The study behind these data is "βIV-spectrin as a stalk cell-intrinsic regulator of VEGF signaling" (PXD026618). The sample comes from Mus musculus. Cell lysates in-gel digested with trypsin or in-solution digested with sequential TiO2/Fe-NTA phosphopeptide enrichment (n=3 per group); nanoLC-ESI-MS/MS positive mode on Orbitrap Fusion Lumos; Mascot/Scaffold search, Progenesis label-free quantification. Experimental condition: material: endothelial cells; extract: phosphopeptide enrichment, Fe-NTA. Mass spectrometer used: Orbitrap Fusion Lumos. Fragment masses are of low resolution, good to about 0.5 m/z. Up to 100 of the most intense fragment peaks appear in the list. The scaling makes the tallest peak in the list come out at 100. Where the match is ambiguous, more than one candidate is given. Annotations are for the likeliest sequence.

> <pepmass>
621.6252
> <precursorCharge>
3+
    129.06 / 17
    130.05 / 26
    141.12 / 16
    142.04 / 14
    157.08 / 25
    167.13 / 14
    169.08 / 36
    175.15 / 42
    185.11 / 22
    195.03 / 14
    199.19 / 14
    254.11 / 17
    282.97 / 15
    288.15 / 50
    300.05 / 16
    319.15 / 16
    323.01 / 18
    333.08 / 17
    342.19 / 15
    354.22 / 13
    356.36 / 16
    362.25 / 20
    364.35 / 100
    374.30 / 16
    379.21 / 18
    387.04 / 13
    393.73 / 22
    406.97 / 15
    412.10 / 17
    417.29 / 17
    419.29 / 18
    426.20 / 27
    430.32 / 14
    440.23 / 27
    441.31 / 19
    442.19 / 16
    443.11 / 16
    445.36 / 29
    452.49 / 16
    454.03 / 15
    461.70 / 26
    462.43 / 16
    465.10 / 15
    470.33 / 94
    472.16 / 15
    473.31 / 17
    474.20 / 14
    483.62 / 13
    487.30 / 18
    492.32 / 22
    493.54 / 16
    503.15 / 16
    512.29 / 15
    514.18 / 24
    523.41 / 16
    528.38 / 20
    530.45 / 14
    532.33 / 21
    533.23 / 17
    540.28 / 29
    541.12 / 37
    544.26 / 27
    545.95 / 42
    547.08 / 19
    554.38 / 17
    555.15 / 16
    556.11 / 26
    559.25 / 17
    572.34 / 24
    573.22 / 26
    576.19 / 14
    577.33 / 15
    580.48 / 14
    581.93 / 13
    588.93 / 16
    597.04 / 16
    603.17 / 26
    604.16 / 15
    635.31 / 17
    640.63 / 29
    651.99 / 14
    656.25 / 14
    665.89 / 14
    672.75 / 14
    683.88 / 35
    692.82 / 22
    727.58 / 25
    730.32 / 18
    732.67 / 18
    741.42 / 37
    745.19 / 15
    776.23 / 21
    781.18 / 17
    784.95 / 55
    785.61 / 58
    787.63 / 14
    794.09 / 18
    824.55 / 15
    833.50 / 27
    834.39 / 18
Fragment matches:
ion	m/z
a(2)	169.08
y(1)	175.15
y(2)	288.15
y(6)++	364.35
y(3)	417.29
y(8)++	470.33
y(4)	514.18
b(6)	573.22
y(13)-H3PO4++	683.88
y(14)-H3PO4++	741.42
y(15)-H3PO4++	784.95
What it could be: {"VPSDSSLGT(+79.97)PDGRPELR": "fairly confident"}
Monoisotopic mass: 1861.8571 Da
Mass error: -1.8 ppm
Matched intensity: 23%
Precursor neutral mass: 1861.854 Da
Stretches of unproven order: V1-S6, L7-T9, P10-D11, G12-R13